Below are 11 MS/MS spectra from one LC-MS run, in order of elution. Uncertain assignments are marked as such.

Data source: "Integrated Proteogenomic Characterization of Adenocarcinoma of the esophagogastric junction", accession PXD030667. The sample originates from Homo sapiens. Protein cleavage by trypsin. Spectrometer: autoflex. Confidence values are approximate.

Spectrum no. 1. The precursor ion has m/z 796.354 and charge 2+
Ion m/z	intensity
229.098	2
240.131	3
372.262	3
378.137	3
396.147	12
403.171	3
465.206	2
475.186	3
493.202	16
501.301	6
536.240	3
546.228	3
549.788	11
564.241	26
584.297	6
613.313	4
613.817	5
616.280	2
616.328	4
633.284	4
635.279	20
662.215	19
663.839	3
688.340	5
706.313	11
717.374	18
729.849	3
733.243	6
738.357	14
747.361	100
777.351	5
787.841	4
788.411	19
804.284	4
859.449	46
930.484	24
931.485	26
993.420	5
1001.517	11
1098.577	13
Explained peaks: y3 +KPK = 372.262, y4 +E = 501.301, y5 +D = 616.328, y6 +T = 717.374, y7 +A = 788.411, y8 +A = 859.449, y9 +A = 930.484, y10 +A = 1001.517, y11 +P = 1098.577, y11^2+ = 549.788, y12^2+ +S[Phospho] = 633.284, b7 = 662.215, b8 +A = 733.243, b9 +A = 804.284, y12-H3PO4^2+ = 584.297, b5-H3PO4 = 396.147, b6-H3PO4 = 493.202, b7-H3PO4 = 564.241, b8-H3PO4 = 635.279, b9-H3PO4 = 706.313, b10-H3PO4 = 777.351, b12-H3PO4 = 993.420, precursor-H3PO4^2+ = 747.361, precursor-NH3^2+ = 787.841, y9 isotope = 931.485
Shortlist:
* [Gln->pyro-Glu]-QGTGS[Phospho]PAAAATDEKPK [98%]
Monoisotopic mass: 1590.6927 Da
Intensity explained: 88%
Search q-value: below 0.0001
Protein: Zinc finger protein ZFPM1 (ZFPM1, Q8IX07)
Residues whose order the peaks leave open: Q1-G4, K14-K16

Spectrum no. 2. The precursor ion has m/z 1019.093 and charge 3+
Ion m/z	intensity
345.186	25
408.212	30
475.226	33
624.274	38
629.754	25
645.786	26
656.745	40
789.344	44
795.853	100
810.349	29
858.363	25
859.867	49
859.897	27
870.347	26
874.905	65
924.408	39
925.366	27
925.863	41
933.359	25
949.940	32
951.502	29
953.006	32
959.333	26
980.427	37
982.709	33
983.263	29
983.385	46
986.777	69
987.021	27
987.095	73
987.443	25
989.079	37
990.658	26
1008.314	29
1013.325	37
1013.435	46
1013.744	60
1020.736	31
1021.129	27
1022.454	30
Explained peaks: y4 = 408.212, y6 +SE = 624.274, y17^2+ = 925.863, b7 = 789.344, b14^2+ = 795.853, b17^2+ +GVT = 924.408, precursor-NH3^3+ = 1013.435
Shortlist:
* SKENMAQESSIQEQGVTSNTS[Phospho]DSESSSK [25%]
* SKENMAQESSIQEQGVTS[Phospho]NTSDSESSSK [10%]
* SKENMAQESSIQEQGVTSNT[Phospho]SDSESSSK [10%]
* SKENMAQESSIQEQGVT[Phospho]SNTSDSESSSK [5%]

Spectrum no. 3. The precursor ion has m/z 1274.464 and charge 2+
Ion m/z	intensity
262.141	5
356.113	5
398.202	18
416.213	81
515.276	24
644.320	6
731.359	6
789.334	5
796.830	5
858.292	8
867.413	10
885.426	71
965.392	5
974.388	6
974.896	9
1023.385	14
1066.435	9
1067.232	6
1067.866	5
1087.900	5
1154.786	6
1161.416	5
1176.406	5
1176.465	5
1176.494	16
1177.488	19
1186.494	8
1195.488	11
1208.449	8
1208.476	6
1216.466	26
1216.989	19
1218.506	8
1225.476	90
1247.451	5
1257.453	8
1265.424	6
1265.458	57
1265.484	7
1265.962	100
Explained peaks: y2 +DK = 262.141, y4 +PG = 416.213, y5 +V = 515.276, y6 +E = 644.320, y7 +S = 731.359, y9 +PG = 885.426, y10 +T[Phospho] = 1066.435, y11 +E = 1195.488, y18^2+ = 1023.385, y19^2+ +E = 1087.900, b7 = 858.292, y4-H2O = 398.202, y9-H2O = 867.413, y11-H2O = 1177.488, y15-H3PO4^2+ = 796.830, y18-H3PO4^2+ = 974.388, b3-H2O = 356.113, precursor-H3PO4^2+ = 1225.476, precursor-H2O^2+ = 1265.458, precursor-NH3^2+ = 1265.962, y18-H3PO4^2+ isotope = 974.896
Shortlist:
* EEDEPEERS[Phospho]GDET[Phospho]PGSEVPGDK [95%]
Monoisotopic mass: 2546.9211 Da
Intensity explained: 78%
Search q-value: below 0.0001
Protein: Heterogeneous nuclear ribonucleoprotein U-like protein 2 (HNRNPUL2, Q1KMD3)
Residues whose order the peaks leave open: E1-D3, P5-E7, R8-D11, P14-G15, P19-G20, D21-K22

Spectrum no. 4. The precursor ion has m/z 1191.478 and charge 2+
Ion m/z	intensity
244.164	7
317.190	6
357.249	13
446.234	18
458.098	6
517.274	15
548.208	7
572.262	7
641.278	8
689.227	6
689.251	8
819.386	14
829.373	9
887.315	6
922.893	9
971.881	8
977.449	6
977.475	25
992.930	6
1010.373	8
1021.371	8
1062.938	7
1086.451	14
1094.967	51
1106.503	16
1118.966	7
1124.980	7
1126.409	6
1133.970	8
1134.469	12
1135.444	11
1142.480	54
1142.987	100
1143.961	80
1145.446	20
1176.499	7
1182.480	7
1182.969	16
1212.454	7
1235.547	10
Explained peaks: y2 +PK = 244.164, y3 +L = 357.249, y4 +C[Carbamidomethyl] = 517.274, b10 = 1010.373, y8-H3PO4 = 829.373, b7-H2O = 689.251, precursor-H3PO4^2+ = 1142.480, precursor-H2O^2+ = 1182.480, precursor-NH3^2+ = 1182.969, precursor-H3PO4^2+ isotope = 1142.987
Shortlist:
* GSDC[Carbamidomethyl]SSLSESESTKGS[Phospho]ADC[Carbamidomethyl]LPK [40%]
* GSDC[Carbamidomethyl]SSLSESES[Phospho]TKGSADC[Carbamidomethyl]LPK [10%]
* GSDC[Carbamidomethyl]SSLSESEST[Phospho]KGSADC[Carbamidomethyl]LPK [5%]

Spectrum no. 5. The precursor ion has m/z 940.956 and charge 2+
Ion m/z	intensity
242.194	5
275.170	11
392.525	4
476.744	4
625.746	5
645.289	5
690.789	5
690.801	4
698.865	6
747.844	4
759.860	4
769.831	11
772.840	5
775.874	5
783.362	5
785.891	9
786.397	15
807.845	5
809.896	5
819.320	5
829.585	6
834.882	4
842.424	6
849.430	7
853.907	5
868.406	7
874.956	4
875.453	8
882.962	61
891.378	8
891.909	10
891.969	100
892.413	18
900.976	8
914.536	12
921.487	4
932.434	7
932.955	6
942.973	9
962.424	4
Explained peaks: y2 +QK = 275.170, y7 = 914.536, y13^2+ = 834.882, b11^2+ = 690.789, y11-H2O^2+ = 698.865, y13-H3PO4^2+ = 785.891, precursor-H3PO4^2+ = 891.969, precursor-NH3^2+ = 932.434, y13-H3PO4^2+ isotope = 786.397
Shortlist:
* LVSS[Phospho]QEQDREQLIQK [55%]
* LVS[Phospho]SQEQDREQLIQK [35%]
Protein: RB1-inducible coiled-coil protein 1 (RB1CC1, Q8TDY2)

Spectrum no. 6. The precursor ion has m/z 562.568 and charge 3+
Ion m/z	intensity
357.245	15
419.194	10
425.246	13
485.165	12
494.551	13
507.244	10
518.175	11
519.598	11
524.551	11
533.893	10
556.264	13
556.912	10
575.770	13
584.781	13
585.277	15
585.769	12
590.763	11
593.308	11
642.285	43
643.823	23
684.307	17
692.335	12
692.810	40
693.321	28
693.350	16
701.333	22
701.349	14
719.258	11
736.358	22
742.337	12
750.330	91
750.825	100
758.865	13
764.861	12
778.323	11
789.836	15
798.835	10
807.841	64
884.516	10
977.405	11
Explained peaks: y3 +PLK = 357.245, y9^2+ = 584.781, y10^2+ +D = 642.285, y11^2+ +T = 692.810, y12^2+ +D = 750.330, y13^2+ +D = 807.841, b5 = 518.175, y9-H2O^2+ = 575.770, y10-H3PO4^2+ = 593.308, y11-H3PO4^2+ = 643.823, y11-NH3^2+ = 684.307, y12-H3PO4^2+ = 701.349, y13-H3PO4^2+ = 758.865, y13-H2O^2+ = 798.835, precursor-NH3^3+ = 556.912, y9^2+ isotope = 585.277, y12^2+ isotope = 750.825
Shortlist:
* ADDTDSQSWRS[Phospho]PLK [70%]
* ADDTDSQS[Phospho]WRSPLK [10%]
* ADDTDS[Phospho]QSWRSPLK [10%]
Protein: Isoform 8 of Filamin-B (FLNB, O75369-8)

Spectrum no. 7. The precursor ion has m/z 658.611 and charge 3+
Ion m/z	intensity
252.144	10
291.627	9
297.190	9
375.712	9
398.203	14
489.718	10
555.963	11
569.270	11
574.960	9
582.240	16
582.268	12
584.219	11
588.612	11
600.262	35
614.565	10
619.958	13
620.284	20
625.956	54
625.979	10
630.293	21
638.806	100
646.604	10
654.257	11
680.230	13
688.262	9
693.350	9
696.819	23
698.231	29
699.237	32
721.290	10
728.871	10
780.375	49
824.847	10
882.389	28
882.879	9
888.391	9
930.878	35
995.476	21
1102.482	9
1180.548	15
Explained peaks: y5 = 693.350, y6 +S = 780.375, y8 +SQ = 995.476, y11^2+ +PPS = 638.806, y17^2+ = 930.878, b7 = 698.231, y8-NH3^2+ = 489.718, y11-NH3^2+ = 630.293, b5-H3PO4 = 398.203, b7-H3PO4 = 600.262, b7-H2O = 680.230, precursor-H3PO4^3+ = 625.956
Shortlist:
* LGGS[Phospho]TSDPPSSQSFSFHR [55%]
* LGGST[Phospho]SDPPSSQSFSFHR [20%]
* LGGSTS[Phospho]DPPSSQSFSFHR [15%]
Protein: Beta-1-syntrophin (SNTB1, Q13884)

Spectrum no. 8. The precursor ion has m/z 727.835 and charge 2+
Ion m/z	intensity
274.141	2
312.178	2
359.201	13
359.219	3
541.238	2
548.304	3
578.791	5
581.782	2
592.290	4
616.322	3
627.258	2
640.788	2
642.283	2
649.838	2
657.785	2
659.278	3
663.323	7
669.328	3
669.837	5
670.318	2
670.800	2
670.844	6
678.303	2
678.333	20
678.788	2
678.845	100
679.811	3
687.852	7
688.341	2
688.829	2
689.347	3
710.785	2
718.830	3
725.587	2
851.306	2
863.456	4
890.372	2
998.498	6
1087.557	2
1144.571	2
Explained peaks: y3 +PSR = 359.201, b4 = 548.304, b10^2+ = 640.788, y7-NH3 = 890.372, b8-H3PO4 = 998.498, precursor-H3PO4^2+ = 678.845, precursor-H2O^2+ = 718.830
Shortlist:
* RPFFPFHS[Phospho]PSR [90%]
Monoisotopic mass: 1453.6656 Da
Intensity explained: 53%
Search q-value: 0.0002
Protein: Alpha-crystallin B chain (CRYAB, P02511)
Residues whose order the peaks leave open: R1-F4, P5-S8, P9-S10

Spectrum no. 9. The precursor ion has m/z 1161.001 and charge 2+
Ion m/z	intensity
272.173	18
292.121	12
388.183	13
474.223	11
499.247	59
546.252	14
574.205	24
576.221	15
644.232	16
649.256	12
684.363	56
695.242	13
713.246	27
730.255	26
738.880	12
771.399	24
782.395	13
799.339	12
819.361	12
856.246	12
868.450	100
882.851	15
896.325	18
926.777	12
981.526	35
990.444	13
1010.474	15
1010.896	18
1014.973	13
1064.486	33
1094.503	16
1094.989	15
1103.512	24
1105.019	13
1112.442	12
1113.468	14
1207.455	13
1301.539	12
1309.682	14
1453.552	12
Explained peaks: y2 +PR = 272.173, y4 +SD = 474.223, y6 +PL = 684.363, y7 +S = 771.399, y8 +P = 868.450, y9 +L = 981.526, y13 = 1309.682, b7 = 574.205, b16 = 1453.552, y15-NH3^2+ = 738.880, b9-H3PO4 = 730.255
Shortlist:
* ADGGTGDSS[Phospho]PSPGSSLPSPLSDPR [50%]
* ADGGTGDSSPS[Phospho]PGSSLPSPLSDPR [25%]
* ADGGTGDS[Phospho]SPSPGSSLPSPLSDPR [10%]
Protein: Protein bicaudal D homolog 2 (BICD2, Q8TD16)

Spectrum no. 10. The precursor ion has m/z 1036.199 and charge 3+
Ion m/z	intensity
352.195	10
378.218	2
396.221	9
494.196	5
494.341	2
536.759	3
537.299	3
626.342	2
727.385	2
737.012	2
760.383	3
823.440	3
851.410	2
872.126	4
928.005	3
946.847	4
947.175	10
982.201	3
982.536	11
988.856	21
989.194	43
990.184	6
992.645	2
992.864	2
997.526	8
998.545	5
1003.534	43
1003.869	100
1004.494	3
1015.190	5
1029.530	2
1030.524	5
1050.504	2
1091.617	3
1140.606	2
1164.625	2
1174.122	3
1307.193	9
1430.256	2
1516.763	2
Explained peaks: y7 = 851.410, y9 +QA = 1050.504, y13 = 1516.763, y24^2+ = 1307.193, b4 = 494.196, b4-H3PO4 = 396.221, precursor-H3PO4^3+ = 1003.534, precursor-H3PO4^3+ isotope = 1003.869
Shortlist:
* TS[Phospho]PKPAVVETVTTAKPQQIQALM[Oxidation]DEVTK [45%]
* T[Phospho]SPKPAVVETVTTAKPQQIQALM[Oxidation]DEVTK [15%]

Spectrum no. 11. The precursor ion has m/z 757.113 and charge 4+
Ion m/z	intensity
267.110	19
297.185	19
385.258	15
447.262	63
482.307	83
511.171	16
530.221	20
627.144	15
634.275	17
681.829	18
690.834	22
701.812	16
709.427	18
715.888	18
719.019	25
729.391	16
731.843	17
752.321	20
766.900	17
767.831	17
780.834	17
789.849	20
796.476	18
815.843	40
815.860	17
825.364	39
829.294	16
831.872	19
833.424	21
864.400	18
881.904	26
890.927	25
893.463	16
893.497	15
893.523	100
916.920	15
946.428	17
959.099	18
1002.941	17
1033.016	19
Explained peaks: y3 +PLR = 385.258, y4 +P = 482.307, y6 +VQ = 709.427, y7 +S = 796.476, y8 +P = 893.523, y8^2+ = 447.262, b17^2+ = 916.920, b19^2+ +GD = 1002.941, y14-H2O^2+ = 715.888, y15-NH3^2+ = 766.900, b14-NH3^2+ = 780.834, b15-H2O^2+ = 815.860, internal-EH = 267.110
Shortlist:
* FGGEHVPNS[Phospho]PFQVTALAGDQPSVQPPLR [85%]
Monoisotopic mass: 3024.4495 Da
Intensity explained: 43%
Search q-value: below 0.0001
Protein: Filamin-A (FLNA, P21333)
Residues whose order the peaks leave open: F1-A17, G18-D19, V23-Q24, P26-R28